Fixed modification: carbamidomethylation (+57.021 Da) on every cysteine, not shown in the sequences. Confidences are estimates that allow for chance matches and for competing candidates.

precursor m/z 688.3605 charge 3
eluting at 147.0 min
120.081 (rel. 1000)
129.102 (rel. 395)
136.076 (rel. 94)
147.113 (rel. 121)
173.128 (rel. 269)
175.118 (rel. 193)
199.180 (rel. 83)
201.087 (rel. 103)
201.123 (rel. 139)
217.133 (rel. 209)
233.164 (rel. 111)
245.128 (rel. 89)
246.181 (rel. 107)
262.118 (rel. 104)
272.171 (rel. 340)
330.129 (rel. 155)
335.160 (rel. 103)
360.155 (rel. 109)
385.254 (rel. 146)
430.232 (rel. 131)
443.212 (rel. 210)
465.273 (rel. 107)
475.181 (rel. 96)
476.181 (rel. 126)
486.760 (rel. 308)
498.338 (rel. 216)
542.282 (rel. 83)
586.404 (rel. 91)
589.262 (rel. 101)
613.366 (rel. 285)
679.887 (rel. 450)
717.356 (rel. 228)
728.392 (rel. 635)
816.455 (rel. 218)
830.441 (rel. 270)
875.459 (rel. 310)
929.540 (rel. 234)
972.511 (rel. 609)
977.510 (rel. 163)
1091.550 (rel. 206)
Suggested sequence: IKSCEVLFNPFDDIIPR (confidence 0.98)
Elemental formula: C94H147N23O27S | Mass error: +1.9 ppm | Intensity explained: 61% | Backbone bonds with an ion: 12 of 16 | Source protein: Spliceosome-associated protein CWC27 homolog (CWC27, Q6UX04)
Fragment annotation: immonium F (120.08); y6+ (728.39); y8+ (972.51); y2+ (272.17); y7+ (875.46); y8++ (486.76); y5+ (613.37); b7+ (830.44); b6+ (717.36); y4+ (498.34); b9+ (1091.55); y1+ (175.12); b8+ (977.51); y3+ (385.25); SCEV internal (476.18); PFD internal (360.16); FN internal (262.12); PFDD internal (475.18); b4++ (245.13)

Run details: The sample comes from Homo sapiens. Experimental condition: method: strong cation exchange fractionation; extract: strong cation exchange peptide fraction; fraction: SCX fraction X. Digestion enzyme: trypsin. MS/MS fragmentation: HCD.